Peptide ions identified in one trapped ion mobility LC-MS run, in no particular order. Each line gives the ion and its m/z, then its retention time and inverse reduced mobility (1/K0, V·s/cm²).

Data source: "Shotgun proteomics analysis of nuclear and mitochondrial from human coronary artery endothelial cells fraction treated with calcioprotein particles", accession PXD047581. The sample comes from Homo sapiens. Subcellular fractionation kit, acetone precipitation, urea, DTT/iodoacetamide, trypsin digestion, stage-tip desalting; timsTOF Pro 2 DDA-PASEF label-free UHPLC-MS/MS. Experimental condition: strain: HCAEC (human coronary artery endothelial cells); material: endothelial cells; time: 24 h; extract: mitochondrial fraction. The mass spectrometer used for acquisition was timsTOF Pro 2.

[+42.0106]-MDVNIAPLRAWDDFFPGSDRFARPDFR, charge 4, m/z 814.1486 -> 1/K0 1.017, RT 51.5 min
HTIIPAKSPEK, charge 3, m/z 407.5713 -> 1/K0 0.790, RT 8.2 min
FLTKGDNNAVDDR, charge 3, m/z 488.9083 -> 1/K0 0.786, RT 10.7 min
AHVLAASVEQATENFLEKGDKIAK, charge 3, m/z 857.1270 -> 1/K0 1.086, RT 37.3 min
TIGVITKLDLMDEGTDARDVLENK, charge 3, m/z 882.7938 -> 1/K0 1.046, RT 41.3 min
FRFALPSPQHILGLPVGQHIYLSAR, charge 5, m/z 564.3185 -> 1/K0 0.925, RT 45.8 min
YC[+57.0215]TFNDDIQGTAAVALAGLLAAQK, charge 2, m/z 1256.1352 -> 1/K0 1.325, RT 51.8 min
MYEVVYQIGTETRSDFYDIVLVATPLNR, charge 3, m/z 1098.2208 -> 1/K0 1.283, RT 51.9 min
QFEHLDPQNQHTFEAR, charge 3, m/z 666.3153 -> 1/K0 0.859, RT 16.6 min
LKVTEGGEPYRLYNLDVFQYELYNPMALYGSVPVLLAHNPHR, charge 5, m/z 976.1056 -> 1/K0 1.105, RT 51.2 min
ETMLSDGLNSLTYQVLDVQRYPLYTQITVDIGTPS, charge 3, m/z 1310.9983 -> 1/K0 1.241, RT 53.4 min
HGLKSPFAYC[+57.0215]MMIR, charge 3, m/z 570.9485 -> 1/K0 0.888, RT 29.2 min
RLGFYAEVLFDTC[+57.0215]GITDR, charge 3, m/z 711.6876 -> 1/K0 0.882, RT 45.2 min
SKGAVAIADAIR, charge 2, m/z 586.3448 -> 1/K0 0.904, RT 16.8 min
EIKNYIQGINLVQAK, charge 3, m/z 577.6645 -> 1/K0 0.858, RT 32.3 min
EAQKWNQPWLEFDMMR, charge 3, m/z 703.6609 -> 1/K0 0.864, RT 44.3 min
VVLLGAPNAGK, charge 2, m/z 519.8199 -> 1/K0 0.844, RT 20.9 min
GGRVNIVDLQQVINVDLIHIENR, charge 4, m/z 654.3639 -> 1/K0 0.900, RT 47.9 min
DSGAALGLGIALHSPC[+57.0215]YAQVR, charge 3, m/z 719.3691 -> 1/K0 0.981, RT 38.7 min
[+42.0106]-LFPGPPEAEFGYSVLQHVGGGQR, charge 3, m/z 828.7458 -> 1/K0 1.026, RT 49.6 min
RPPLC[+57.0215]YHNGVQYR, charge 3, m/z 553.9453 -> 1/K0 0.802, RT 10.9 min
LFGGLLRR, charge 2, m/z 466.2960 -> 1/K0 0.846, RT 22.8 min
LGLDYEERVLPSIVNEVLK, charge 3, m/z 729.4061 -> 1/K0 0.894, RT 50.6 min
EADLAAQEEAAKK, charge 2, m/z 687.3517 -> 1/K0 0.973, RT 8.8 min
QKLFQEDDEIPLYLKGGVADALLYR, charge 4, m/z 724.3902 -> 1/K0 0.998, RT 46.9 min
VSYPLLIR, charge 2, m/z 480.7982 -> 1/K0 0.829, RT 31.7 min
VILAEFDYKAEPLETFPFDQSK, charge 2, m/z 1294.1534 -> 1/K0 1.363, RT 47.4 min
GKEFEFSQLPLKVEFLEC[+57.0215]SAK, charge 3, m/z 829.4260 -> 1/K0 0.974, RT 44.1 min
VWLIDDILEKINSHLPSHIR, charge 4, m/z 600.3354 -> 1/K0 0.841, RT 51.1 min
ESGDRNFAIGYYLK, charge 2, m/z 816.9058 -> 1/K0 1.061, RT 29.9 min
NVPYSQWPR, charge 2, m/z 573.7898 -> 1/K0 0.863, RT 20.9 min
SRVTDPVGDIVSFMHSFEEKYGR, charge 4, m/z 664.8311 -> 1/K0 0.898, RT 50.1 min
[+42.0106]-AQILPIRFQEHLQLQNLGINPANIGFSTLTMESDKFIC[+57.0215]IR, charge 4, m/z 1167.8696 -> 1/K0 1.154, RT 52.5 min
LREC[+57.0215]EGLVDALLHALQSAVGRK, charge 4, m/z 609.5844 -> 1/K0 0.873, RT 51.2 min
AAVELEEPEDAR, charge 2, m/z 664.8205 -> 1/K0 0.937, RT 17.6 min
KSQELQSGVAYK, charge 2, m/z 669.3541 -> 1/K0 0.966, RT 23.7 min
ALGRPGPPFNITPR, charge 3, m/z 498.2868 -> 1/K0 0.796, RT 25.7 min
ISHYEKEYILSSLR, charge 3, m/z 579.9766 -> 1/K0 0.856, RT 22.1 min
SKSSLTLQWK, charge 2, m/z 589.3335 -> 1/K0 0.898, RT 17.8 min
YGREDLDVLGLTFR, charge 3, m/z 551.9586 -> 1/K0 0.800, RT 41.3 min
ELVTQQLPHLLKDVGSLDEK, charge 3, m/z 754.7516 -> 1/K0 0.971, RT 41.2 min
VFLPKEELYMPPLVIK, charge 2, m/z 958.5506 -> 1/K0 1.201, RT 45.9 min
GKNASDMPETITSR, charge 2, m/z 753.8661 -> 1/K0 0.992, RT 11.7 min
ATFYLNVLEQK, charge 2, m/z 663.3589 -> 1/K0 0.967, RT 37.8 min
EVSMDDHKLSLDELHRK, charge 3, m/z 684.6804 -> 1/K0 0.927, RT 17.5 min
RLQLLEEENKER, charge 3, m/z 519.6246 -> 1/K0 0.821, RT 12.6 min
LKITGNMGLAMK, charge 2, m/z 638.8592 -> 1/K0 0.951, RT 24.0 min
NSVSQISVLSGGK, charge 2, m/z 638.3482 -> 1/K0 0.929, RT 21.7 min
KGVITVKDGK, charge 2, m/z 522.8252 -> 1/K0 0.845, RT 7.1 min
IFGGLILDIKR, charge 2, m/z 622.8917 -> 1/K0 0.999, RT 39.4 min
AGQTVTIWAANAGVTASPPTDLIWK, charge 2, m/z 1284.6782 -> 1/K0 1.347, RT 48.9 min
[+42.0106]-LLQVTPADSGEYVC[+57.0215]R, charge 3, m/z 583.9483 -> 1/K0 0.837, RT 17.1 min
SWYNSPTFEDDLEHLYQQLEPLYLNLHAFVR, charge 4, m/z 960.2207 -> 1/K0 1.068, RT 53.9 min
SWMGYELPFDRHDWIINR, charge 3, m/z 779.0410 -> 1/K0 0.926, RT 44.8 min
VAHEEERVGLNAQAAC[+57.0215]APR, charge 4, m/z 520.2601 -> 1/K0 0.825, RT 12.3 min
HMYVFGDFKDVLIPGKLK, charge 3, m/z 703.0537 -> 1/K0 0.988, RT 40.8 min